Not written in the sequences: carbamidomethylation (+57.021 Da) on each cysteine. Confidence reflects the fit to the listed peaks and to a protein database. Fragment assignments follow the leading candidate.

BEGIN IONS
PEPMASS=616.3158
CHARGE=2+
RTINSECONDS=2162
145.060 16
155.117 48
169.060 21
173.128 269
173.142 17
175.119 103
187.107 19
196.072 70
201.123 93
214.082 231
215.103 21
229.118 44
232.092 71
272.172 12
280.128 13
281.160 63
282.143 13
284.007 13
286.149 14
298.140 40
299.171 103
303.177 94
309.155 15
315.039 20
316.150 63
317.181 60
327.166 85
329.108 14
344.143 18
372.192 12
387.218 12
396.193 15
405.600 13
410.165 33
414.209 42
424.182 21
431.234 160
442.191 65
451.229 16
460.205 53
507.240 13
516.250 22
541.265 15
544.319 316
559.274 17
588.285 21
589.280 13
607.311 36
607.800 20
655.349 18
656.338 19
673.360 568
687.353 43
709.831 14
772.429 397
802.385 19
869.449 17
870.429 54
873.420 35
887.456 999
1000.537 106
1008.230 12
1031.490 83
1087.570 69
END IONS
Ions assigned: b2 (145.060); internal SI-CO (173.128); y1 (175.119); internal DV-CO (187.107); internal SI (201.123); b3-H2O (214.082); internal DV (215.103); internal ID (229.118); b3 (232.092); y2-NH3 (286.149); internal SID-H2O (298.140); y2 (303.177); internal SID (316.150); b4-H2O (327.166); internal DVE (344.143); y3-NH3 (414.209); y3 (431.234); b5-H2O (442.191); b5 (460.205); b6-H2O (541.265); y4 (544.319); b6 (559.274); prec-H2O(2+) (607.311); prec-NH3(2+) (607.800); y5-H2O (655.349); y5-NH3 (656.338); y5 (673.360); y6 (772.429); y7-H2O (869.449); y7-NH3 (870.429); y7 (887.456); y8 (1000.537); y9 (1087.570)
What it could be:
1. GSSIDVELQQR: 99%
Modified residues: none | Elemental formula: C50H86N16O20 | Calculated mass: 1230.6204 Da | Protein's organism: Homo sapiens | Observed mass: 1230.617 Da | Residues the ladder does not order: G1-S2

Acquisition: Sample origin: Homo sapiens. Note that fragmentation was by HCD.